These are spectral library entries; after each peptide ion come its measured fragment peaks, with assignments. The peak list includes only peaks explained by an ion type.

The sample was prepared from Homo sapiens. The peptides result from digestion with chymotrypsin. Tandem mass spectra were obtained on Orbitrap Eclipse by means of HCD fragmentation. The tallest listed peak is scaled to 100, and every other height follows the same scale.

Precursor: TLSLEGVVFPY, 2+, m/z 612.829
120.080 19 imm F
136.075 3 imm Y
173.129 5 internal-LS-CO
182.081 3 y1
187.144 24 a2
201.124 4 internal-LS
215.139 7 b2
217.133 4 internal-FP-CO
243.133 2 internal-LE
245.127 3 internal-FP
279.134 100 y2
284.161 5 b3-H2O
286.139 3 internal-EGV
302.171 3 b3
387.188 3 internal-SLEG
397.244 3 b4-H2O
426.203 10 y3
526.289 3 b5-H2O
583.310 4 b6-H2O
682.377 7 b7-H2O
700.385 4 b7
781.444 3 b8-H2O
Confidence: high

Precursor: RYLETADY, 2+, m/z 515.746
136.076 33 imm Y
145.097 2 internal-TA-CO
173.092 3 internal-TA
182.081 56 y1
187.071 5 internal-AD
279.098 7 y2-H2O
288.119 5 internal-TAD
297.108 31 y2
320.172 2 b2
323.172 5 b5-H2O^2+
405.260 3 a3
433.255 9 b3
534.302 4 a4
545.272 2 b4-NH3
562.299 27 b4
635.350 4 a5
645.336 16 b5-H2O
663.347 27 b5
706.388 30 a6
716.376 4 b6-H2O
717.363 2 b6-NH3
734.383 39 b6
831.396 3 b7-H2O
832.389 9 b7-NH3
849.410 100 b7
Confidence: high